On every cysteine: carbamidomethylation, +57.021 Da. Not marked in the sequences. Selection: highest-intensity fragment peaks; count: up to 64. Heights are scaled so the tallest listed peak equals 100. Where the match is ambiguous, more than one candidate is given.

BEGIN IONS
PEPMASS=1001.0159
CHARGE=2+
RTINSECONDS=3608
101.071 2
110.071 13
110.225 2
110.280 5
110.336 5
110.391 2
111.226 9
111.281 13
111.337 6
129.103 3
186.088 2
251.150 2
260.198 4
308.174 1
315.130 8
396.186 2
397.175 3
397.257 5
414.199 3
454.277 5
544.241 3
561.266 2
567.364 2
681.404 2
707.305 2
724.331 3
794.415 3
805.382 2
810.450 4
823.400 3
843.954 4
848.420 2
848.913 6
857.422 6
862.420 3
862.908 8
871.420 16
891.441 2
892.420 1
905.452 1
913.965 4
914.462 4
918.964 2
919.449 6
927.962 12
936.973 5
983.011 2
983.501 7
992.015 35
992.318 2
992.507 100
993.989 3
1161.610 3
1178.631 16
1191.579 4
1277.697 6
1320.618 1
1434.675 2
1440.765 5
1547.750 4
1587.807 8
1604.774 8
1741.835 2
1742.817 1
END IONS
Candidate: QGEVFYVPRDENLGHLK [very strong]
Modifications: none; Molecular formula: C90H137N25O27; Monoisotopic mass: 2000.0116 Da; Bond coverage: 13 of 16; Measured neutral mass: 2000.017 Da
What each peak is: 992.51 (parent-NH3^2); 992.02 (parent-H2O^2); 871.42 (b15^2); 1178.63 (y10); 110.07 (Imm-H); 927.96 (b16^2); 862.91 (b15-NH3^2); 315.13 (b3); 1604.77 (b14); 919.45 (b16-NH3^2); 1277.70 (y11); 454.28 (y4); 1440.77 (y12); 397.26 (y3); 843.95 (y14^2); 1191.58 (b10); 260.20 (y2); 810.45 (y7); 1547.75 (b13); 414.20 (b4); 544.24 (b5-NH3); 129.10 (y1-H2O); 794.42 (y13^2); 724.33 (b6); 823.40 (b7); 862.42 (b15-H2O^2); 397.18 (b4-NH3); 1161.61 (y10-NH3); 707.31 (b6-NH3); 805.38 (b7-H2O); 186.09 (b2); 681.40 (y6); 396.19 (b4-H2O); 1741.84 (b15); 251.15 (internal HL); 567.36 (y5); 561.27 (b5); 1434.68 (b12); 918.96 (b16-H2O^2); 101.07 (a1); 1320.62 (b11); 308.17 (internal LGH)

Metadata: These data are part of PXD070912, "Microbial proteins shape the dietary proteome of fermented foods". Sample conditions: material: tempeh; extract: SDS lysate, S-Trap tryptic peptides. For digestion, trypsin was used. Instrument: Orbitrap Exploris 480 (fragmentation by HCD).